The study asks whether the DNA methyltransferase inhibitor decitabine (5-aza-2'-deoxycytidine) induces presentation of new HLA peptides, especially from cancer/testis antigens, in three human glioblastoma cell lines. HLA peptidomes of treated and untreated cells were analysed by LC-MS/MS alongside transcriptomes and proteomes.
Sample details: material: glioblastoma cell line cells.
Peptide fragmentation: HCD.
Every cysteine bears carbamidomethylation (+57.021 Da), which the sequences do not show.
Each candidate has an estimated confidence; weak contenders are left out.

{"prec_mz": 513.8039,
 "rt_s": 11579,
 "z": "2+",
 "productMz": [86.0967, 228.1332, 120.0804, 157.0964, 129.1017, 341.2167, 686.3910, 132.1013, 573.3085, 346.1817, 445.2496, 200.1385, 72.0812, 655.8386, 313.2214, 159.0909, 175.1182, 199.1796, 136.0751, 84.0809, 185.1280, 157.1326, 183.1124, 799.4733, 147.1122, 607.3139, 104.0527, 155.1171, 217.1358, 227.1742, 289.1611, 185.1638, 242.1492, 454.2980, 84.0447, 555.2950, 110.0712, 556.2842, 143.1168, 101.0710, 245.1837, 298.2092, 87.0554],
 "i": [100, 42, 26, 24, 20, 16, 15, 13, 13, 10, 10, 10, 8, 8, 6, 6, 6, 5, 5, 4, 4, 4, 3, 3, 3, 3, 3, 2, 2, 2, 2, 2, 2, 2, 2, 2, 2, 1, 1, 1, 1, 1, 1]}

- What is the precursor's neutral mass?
  1025.593 Da, i.e. (m/z − 1.00728) × 2.

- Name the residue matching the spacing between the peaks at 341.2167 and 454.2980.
  The residue matching the gap of 113.0813 is leucine or isoleucine (L/I), residue mass 113.0841.

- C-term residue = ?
  Arginine (R)

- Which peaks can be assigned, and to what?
  y(1) at 175.1182, y(2) at 289.1611, y(3) at 346.1817, y(4) at 445.2496, y(5) at 573.3085, y(6) at 686.3910, y(7) at 799.4733, b(1) at 157.0964, b(2) at 228.1332, b(3) at 341.2167, b(4) at 454.2980, y(5)-NH3 at 556.2842, a(1) at 129.1017, a(2) at 200.1385, a(3) at 313.2214, internal AI-CO at 157.1326, internal AI at 185.1280, internal IL-CO at 199.1796, internal IL at 227.1742, internal LQ at 242.1492, internal AIL at 298.2092, V immonium at 72.0812, Q-NH3 immonium at 84.0447, L/I immonium at 86.0967, N immonium at 87.0554, Q immonium at 101.0710

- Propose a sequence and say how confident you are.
  (+43.01)-LAILQVGNR [99%]